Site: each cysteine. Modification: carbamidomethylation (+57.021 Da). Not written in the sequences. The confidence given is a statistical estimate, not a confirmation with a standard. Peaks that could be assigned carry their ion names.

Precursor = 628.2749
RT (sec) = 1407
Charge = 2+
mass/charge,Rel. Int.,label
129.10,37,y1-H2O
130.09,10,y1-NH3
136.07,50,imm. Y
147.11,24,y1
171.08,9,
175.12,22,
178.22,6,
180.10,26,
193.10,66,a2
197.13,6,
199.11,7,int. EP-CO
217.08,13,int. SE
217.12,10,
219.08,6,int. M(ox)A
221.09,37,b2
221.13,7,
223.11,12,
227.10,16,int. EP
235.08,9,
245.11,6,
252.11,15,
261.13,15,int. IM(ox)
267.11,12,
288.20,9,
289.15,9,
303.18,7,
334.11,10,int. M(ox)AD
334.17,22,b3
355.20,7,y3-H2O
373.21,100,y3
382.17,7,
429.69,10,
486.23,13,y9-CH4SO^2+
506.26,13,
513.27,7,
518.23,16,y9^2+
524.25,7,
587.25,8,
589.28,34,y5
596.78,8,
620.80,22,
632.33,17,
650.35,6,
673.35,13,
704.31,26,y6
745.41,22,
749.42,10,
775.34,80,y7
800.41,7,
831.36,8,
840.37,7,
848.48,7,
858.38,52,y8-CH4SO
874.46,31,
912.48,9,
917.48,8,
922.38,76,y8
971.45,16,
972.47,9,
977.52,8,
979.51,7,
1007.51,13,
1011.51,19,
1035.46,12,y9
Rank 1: GYIM(ox)ADSEPEK, 0.99
Theoretical neutral mass: 1254.5438 Da
Precursor mass error: -6.8 ppm
Intensity explained: 61%
Source protein: histidine kinase (Fjoh_2316, A5FHH5)
Taxon: Flavobacterium johnsoniae
Precursor neutral mass: 1254.535 Da

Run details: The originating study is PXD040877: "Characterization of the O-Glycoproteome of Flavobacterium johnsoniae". This one is from Flavobacterium johnsoniae UW101. Experimental condition: strain: UW101; material: soluble fraction; extract: SDS-PAGE gel bands, trypsin digest. Proteins were subjected to digestion with trypsin. Source instrument: Orbitrap Fusion Lumos.